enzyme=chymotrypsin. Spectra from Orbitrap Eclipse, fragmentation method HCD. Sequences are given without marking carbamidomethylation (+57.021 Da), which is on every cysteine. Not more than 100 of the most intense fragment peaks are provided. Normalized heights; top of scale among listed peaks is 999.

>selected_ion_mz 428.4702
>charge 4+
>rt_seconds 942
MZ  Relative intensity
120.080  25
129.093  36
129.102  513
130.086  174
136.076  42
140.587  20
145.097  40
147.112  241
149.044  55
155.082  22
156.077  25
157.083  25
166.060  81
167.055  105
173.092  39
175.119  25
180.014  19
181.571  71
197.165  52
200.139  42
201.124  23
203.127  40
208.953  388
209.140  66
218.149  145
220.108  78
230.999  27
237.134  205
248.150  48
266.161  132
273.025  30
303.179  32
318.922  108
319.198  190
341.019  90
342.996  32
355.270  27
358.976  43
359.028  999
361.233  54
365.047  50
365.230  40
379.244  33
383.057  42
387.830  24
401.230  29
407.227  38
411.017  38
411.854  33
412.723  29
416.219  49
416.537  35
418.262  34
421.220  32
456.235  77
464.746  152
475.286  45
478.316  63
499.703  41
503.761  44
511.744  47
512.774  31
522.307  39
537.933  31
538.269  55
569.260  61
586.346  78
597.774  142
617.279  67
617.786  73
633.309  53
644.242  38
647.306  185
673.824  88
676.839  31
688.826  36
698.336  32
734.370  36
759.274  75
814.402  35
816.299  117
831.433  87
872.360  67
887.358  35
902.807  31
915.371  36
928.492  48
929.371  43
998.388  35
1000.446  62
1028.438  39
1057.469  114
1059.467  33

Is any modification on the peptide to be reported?
No modifications to list.

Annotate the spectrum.
y1-H2O at 129.102 | y1-NH3 at 130.086 | y1 at 147.112 | y2-H2O at 200.139 | y2-NH3 at 201.124 | a2 at 209.140 | y2 at 218.149 | b2 at 237.134 | y3 at 319.198 | b3 at 365.230 | HKL internal at 379.244 | y11 3+ at 411.854 | y4 at 418.262 | y5 at 475.286 | b4 at 478.316 | b8 2+ at 503.761 | y14 3+ at 537.933 | y14 3+ iso1 at 538.269 | y11 2+ at 617.279 | y11 2+ iso1 at 617.786 | PCRDD internal at 644.242 | b11 2+ at 647.306 | y12 2+ at 673.824 | PCRDDD internal at 759.274

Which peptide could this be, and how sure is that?
1) VHKLPCRDDDGVTAK 99%

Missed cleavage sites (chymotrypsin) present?
Missed sites: 0.